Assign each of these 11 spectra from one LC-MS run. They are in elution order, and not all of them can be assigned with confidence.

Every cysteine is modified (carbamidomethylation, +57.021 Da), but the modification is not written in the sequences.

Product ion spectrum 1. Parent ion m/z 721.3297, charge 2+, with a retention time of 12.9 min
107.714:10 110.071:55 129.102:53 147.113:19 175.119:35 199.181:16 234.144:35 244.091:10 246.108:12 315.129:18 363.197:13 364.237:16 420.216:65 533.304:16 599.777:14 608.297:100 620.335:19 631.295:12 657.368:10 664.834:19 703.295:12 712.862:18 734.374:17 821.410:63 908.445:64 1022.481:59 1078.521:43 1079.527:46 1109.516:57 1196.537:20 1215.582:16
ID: SGTSSNSSNSLGSTR
Match confidence: 99%
Alternative assignments: none in contention
Annotated peaks: 175.12 = y1, 246.11 = b3, 315.13 = b4-H2O, 363.20 = y3, 420.22 = y4, 533.30 = y5, 620.34 = y6, 734.37 = y7, 821.41 = y8, 908.45 = y9, 1022.48 = y10, 1109.52 = y11, 1196.54 = y12

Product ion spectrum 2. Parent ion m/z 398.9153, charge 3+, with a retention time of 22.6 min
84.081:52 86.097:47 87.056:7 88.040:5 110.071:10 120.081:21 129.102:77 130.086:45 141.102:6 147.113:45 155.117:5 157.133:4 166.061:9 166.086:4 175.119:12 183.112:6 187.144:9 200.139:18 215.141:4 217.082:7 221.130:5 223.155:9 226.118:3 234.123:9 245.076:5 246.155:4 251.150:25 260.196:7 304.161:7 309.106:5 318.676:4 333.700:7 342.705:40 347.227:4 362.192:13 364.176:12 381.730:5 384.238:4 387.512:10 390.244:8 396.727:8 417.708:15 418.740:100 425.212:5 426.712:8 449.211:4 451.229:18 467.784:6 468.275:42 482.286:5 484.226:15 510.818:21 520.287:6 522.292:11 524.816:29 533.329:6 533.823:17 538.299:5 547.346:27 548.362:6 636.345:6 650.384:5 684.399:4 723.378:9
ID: TLRPRPDVLK
Match confidence: 99%
Alternative assignments: none in contention
Annotated peaks: 84.08 = imm. K-NH3, 86.10 = imm. L/I, 88.04 = imm. D, 129.10 = y1-H2O, 130.09 = y1-NH3, 147.11 = y1, 187.14 = a2, 215.14 = b2, 260.20 = y2, 418.74 = b7 2+, 468.28 = b8 2+, 482.29 = y8-NH3 2+, 524.82 = b9 2+, 547.35 = y9 2+

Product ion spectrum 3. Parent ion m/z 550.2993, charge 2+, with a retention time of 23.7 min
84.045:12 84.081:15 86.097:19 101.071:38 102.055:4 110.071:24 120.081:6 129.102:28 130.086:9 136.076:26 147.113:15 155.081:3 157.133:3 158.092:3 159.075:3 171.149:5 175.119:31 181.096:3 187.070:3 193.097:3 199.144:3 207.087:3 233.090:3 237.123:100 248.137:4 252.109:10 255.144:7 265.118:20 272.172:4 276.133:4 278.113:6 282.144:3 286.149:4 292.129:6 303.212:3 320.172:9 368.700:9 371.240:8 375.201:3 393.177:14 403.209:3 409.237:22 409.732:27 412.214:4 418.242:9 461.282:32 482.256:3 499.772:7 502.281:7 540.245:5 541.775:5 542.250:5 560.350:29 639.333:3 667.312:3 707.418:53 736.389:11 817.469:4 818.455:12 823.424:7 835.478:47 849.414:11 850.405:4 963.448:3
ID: TYQFVGTKR
Match confidence: 99%
Alternative assignments: none in contention
Annotated peaks: 84.05 = imm. Q-NH3, 84.08 = imm. K-NH3, 101.07 = imm. Q, 120.08 = imm. F, 136.08 = imm. Y, 158.09 = y1-NH3, 159.08 = GT internal, 175.12 = y1, 237.12 = a2, 248.14 = QF-CO internal, 265.12 = b2, 276.13 = QF internal, 292.13 = YQ internal, 303.21 = y2, 375.20 = QFV internal, 393.18 = b3, 409.24 = y7-H2O 2+, 409.73 = y7-NH3 2+, 418.24 = y7 2+, 461.28 = y4, 499.77 = y8 2+, 540.25 = b4, 560.35 = y5, 707.42 = y6, 817.47 = y7-H2O, 818.46 = y7-NH3, 835.48 = y7

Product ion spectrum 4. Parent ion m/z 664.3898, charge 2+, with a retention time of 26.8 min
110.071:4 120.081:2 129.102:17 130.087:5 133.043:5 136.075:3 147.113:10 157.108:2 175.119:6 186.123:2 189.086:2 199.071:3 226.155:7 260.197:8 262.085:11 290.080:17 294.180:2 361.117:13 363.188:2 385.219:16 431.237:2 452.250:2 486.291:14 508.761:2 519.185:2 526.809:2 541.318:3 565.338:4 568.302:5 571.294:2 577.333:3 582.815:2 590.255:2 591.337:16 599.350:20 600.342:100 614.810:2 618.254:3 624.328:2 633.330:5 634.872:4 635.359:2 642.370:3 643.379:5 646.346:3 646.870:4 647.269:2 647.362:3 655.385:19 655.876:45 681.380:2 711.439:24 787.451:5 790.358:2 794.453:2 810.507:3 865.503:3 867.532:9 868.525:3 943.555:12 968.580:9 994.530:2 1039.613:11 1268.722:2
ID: RLDRPLTLSEK
Match confidence: 99%
Alternative assignments: none in contention
Annotated peaks: 129.10 = y1-H2O, 130.09 = y1-NH3, 147.11 = y1, 363.19 = y3, 385.22 = b3, 526.81 = b9 2+, 541.32 = b4, 577.33 = y10-H2O 2+, 582.82 = b10-NH3 2+, 591.34 = b10 2+, 655.39 = precursor-H2O 2+, 655.88 = precursor-NH3 2+, 787.45 = y7, 943.56 = y8

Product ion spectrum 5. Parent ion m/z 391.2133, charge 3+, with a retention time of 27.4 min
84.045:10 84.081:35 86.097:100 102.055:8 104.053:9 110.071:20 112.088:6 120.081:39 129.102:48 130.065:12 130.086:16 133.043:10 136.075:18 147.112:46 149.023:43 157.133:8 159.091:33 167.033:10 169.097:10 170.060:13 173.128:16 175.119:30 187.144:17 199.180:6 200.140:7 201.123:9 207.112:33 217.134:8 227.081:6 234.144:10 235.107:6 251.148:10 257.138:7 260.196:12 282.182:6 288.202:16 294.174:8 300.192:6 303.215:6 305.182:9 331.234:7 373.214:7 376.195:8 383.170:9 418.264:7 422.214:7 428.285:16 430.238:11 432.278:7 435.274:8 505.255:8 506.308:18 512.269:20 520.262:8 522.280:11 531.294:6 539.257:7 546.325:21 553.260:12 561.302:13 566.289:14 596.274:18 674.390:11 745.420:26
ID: KVM[Oxidation]FAM[Oxidation]TAIK
Match confidence: 99%
Alternative assignments: none in contention
Annotated peaks: 84.08 = imm. K-NH3, 86.10 = imm. L/I, 104.05 = imm. M, 120.08 = imm. F, 129.10 = y1-H2O, 130.09 = y1-NH3, 147.11 = y1, 260.20 = y2, 331.23 = y3, 432.28 = y4, 505.26 = b4-NH3, 522.28 = b4, 561.30 = y5-H2O

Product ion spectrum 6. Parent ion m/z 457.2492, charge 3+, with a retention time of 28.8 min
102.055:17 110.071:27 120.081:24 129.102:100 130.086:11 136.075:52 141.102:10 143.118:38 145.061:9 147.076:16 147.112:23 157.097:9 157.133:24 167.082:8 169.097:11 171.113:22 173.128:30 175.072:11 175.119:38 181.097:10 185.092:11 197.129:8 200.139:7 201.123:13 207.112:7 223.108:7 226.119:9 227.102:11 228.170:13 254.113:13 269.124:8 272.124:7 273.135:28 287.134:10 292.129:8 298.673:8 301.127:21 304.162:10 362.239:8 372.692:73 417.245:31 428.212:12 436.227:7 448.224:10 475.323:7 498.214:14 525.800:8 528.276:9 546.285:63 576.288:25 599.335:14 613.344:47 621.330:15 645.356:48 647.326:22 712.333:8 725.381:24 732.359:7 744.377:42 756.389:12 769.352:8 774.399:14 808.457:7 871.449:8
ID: VKPSSPEVELER
Match confidence: 99%
Alternative assignments: none in contention
Annotated peaks: 102.06 = imm. E, 175.12 = y1, 228.17 = b2, 254.11 = PSS-H2O internal, 272.12 = PSS internal, 287.13 = y2-NH3, 298.67 = b6 2+, 304.16 = y2, 417.25 = y3, 436.23 = y7 2+, 498.21 = PSSPE internal, 528.28 = y4-H2O, 546.29 = y4, 645.36 = y5, 725.38 = b7, 756.39 = y6-H2O, 774.40 = y6, 871.45 = y7

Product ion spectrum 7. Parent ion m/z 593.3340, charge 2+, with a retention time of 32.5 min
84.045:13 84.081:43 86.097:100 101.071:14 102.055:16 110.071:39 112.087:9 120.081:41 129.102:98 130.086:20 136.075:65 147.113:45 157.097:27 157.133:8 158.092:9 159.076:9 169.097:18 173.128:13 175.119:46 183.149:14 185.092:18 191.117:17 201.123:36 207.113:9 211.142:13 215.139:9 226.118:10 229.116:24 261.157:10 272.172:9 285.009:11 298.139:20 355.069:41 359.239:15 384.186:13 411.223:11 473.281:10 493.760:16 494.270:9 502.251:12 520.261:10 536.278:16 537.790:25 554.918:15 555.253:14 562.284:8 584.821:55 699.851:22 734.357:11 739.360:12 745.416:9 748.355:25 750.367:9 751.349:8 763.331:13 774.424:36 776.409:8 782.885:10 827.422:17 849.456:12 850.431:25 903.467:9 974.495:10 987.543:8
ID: RVAEELEIAR
Match confidence: 60%
Alternative assignments: none in contention
Annotated peaks: 84.05 = imm. E-H2O, 86.10 = imm. L/I, 102.06 = imm. E, 112.09 = imm. R-NH3, 158.09 = y1-NH3, 175.12 = y1, 359.24 = y3, 584.82 = precursor-NH3 2+, 827.42 = b7

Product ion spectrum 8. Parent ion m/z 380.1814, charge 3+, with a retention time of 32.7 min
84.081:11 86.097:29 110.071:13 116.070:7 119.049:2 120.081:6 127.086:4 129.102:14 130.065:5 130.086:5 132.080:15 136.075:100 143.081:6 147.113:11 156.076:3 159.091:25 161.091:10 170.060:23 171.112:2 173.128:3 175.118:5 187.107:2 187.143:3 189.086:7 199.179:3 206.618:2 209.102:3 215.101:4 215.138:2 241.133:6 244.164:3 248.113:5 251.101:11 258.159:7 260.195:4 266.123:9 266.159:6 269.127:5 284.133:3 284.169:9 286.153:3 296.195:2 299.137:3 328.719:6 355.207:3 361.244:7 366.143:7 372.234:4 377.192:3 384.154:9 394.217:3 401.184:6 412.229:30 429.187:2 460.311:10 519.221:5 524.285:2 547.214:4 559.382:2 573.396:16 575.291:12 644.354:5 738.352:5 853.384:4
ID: WVDYYGAHK
Match confidence: 99%
Alternative assignments: none in contention
Annotated peaks: 84.08 = imm. K-NH3, 110.07 = imm. H, 129.10 = y1-H2O, 130.09 = y1-NH3, 136.08 = imm. Y, 147.11 = y1, 159.09 = imm. W, 187.11 = VD-CO internal, 206.62 = y4 2+, 209.10 = AH internal, 215.10 = VD internal, 258.16 = a2, 266.12 = GAH internal, 266.16 = y2-H2O, 284.17 = y2, 286.15 = b2, 355.21 = y3, 384.15 = YYG internal, 394.22 = y4-H2O, 401.18 = b3, 412.23 = y4, 429.19 = YGAH internal, 575.29 = y5, 738.35 = y6, 853.38 = y7

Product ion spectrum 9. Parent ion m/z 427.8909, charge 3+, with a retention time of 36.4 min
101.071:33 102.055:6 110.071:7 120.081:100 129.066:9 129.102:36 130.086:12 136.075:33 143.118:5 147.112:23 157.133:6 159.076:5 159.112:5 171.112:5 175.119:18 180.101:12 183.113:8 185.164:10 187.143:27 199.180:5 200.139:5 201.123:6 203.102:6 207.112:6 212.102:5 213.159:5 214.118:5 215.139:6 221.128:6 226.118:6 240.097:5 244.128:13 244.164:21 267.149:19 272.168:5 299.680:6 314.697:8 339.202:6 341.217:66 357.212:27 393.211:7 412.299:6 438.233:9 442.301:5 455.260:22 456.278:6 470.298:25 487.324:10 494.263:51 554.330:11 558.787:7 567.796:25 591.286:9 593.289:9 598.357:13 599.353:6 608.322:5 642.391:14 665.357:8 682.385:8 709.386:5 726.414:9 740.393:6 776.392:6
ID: FFTEESRPLR
Match confidence: 90%
Alternative assignments: none in contention
Annotated peaks: 102.06 = imm. E, 120.08 = imm. F, 175.12 = y1, 267.15 = a2, 314.70 = y5 2+, 494.26 = y8 2+, 558.79 = y9-H2O 2+, 567.80 = y9 2+, 740.39 = y6-NH3

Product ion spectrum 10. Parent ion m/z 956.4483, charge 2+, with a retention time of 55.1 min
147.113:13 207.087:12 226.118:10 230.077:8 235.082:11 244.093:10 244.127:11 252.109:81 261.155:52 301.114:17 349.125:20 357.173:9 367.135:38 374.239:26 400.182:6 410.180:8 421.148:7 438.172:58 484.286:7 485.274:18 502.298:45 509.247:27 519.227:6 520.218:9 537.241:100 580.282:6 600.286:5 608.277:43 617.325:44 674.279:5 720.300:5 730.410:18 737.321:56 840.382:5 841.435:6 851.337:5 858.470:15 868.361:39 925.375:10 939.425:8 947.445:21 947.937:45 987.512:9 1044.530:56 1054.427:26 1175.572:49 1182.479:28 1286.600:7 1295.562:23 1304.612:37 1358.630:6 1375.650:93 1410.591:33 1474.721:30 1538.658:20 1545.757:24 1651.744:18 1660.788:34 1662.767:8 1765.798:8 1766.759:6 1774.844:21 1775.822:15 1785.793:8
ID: HNDAVAEMGEQIDQLNK
Match confidence: 99%
Alternative assignments: none in contention
Annotated peaks: 147.11 = y1, 230.08 = ND internal, 235.08 = b2-NH3, 244.09 = DQ internal, 244.13 = y2-NH3, 252.11 = b2, 261.16 = y2, 301.11 = NDA internal, 349.13 = b3-H2O, 367.14 = b3, 374.24 = y3, 400.18 = NDAV internal, 410.18 = a4, 421.15 = b4-NH3, 438.17 = b4, 484.29 = y4-H2O, 485.27 = y4-NH3, 502.30 = y4, 509.25 = a5, 519.23 = b5-H2O, 520.22 = b5-NH3, 537.24 = b5, 580.28 = a6, 608.28 = b6, 617.33 = y5, 720.30 = b7-NH3, 730.41 = y6, 737.32 = b7, 841.44 = y7-NH3, 851.34 = b8-NH3, 858.47 = y7, 868.36 = b8, 925.38 = b9, 947.45 = precursor-H2O 2+, 947.94 = precursor-NH3 2+, 987.51 = y8, 1044.53 = y9, 1054.43 = b10, 1175.57 = y10, 1182.48 = b11, 1286.60 = y11-H2O, 1295.56 = b12, 1304.61 = y11, 1358.63 = y12-NH3, 1375.65 = y12, 1410.59 = b13, 1474.72 = y13, 1538.66 = b14, 1545.76 = y14, 1651.74 = b15, 1660.79 = y15

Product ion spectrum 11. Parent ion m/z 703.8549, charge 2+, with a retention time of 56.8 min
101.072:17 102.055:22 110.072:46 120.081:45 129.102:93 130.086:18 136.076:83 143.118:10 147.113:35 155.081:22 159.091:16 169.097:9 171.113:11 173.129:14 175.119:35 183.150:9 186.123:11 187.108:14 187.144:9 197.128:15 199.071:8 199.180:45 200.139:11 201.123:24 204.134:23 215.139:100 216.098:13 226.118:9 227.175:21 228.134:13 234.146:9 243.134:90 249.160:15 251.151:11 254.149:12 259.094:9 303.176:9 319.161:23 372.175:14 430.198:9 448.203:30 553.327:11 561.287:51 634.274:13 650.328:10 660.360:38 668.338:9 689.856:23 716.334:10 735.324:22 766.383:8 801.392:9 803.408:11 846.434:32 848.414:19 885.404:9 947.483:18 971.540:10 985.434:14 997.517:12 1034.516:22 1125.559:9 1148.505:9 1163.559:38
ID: [Acetyl]-MAKSVLGSDTMPK
Match confidence: 85%
Alternative assignments: MAK[Acetyl]SVLGSDTMPK (prob. 5%)
Annotated peaks for the leading candidate: 129.10 = y1-H2O, 130.09 = y1-NH3, 147.11 = y1, 735.32 = y7, 848.41 = y8, 947.48 = y9, 1034.52 = y10

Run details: Source species: Nasonia vitripennis. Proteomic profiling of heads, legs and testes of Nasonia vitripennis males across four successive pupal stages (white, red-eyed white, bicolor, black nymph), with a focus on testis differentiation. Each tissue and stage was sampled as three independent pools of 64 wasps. Cleavage enzyme: trypsin. Source instrument: Q Exactive HF.